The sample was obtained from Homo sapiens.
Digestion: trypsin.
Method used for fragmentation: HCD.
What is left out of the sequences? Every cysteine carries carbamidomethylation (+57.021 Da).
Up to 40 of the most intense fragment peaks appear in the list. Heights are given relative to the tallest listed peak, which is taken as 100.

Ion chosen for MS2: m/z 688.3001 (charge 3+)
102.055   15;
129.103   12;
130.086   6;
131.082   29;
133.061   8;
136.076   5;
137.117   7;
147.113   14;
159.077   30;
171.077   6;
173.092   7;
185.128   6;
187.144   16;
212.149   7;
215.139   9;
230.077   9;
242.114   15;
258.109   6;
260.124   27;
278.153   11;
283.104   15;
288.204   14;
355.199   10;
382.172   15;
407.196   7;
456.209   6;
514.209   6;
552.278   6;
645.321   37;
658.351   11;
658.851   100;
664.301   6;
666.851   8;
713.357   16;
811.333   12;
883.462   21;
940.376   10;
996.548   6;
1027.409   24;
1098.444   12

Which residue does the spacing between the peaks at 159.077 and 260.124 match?
Peak-to-peak difference 101.047; matches threonine (T), residue mass 101.048.

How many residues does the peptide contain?
Length: 19 residues.

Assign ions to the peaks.
y1 147.11, y2 278.15, y3 407.20, y5 664.30, y6 811.33, y7 940.38, y8 1027.41, y8 2+ 514.21, y9 1098.44, b2 159.08, b3 260.12, y1-H2O 129.10, y1-NH3 130.09, b3-H2O 242.11, b4-H2O 355.20, a2 131.08, imm E 102.06

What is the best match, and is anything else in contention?
- SATLSSTESTASEM[Oxidation]QEEMK | 99%

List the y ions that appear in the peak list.
y1, y2, y3, y5, y6, y7, y8 and y9.

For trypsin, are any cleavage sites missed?
No missed cleavages.

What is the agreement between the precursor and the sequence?
Calculated m/z: 688.2979; error: +3.2 ppm.